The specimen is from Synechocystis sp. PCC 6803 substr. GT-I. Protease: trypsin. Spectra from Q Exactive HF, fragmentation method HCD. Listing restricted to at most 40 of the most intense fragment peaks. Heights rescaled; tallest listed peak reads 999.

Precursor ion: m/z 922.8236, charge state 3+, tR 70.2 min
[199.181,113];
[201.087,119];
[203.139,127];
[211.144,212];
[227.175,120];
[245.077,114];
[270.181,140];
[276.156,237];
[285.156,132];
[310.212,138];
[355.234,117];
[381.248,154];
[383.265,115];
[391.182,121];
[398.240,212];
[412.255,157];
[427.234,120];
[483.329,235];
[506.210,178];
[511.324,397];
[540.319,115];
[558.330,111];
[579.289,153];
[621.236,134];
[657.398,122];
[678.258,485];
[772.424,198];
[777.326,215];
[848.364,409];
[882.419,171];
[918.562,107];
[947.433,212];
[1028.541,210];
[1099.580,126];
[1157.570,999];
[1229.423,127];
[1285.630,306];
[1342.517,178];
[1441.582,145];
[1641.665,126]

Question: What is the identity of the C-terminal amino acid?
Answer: Lysine, written K.

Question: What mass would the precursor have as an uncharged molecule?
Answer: Take the m/z, subtract 1.00728, multiply what remains by 3, and you get 2765.449 Da.

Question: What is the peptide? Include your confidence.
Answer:
#1 ILQGVPVFTIVDAQGAPLVAVGN[Deamidated]DN[Deamidated]EK (99%)

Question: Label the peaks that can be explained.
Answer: 276.156 -> y2 | 391.182 -> y3 | 506.210 -> y4 | 621.236 -> y5 | 678.258 -> y6 | 777.326 -> y7 | 848.364 -> y8 | 947.433 -> y9 | 1157.570 -> y11 | 579.289 -> y11++ | 1285.630 -> y13 | 227.175 -> b2 | 355.234 -> b3 | 412.255 -> b4 | 511.324 -> b5 | 199.181 -> a2 | 483.329 -> a5 | 211.144 -> internal-PL | 245.077 -> internal-N[Deamidated]E | 270.181 -> internal-VAV | 285.156 -> internal-QGV | 310.212 -> internal-PLV | 381.248 -> internal-APLV | 383.265 -> internal-LVAV | 398.240 -> internal-LQGV | 558.330 -> internal-PVFTI | 657.398 -> internal-PVFTIV

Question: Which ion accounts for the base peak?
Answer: The peak at m/z 1157.570 is the ion y11, which here means the last 11 residues (PLVAVGNDNEK), charge 1+.

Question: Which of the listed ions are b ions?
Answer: b2, b3, b4 and b5.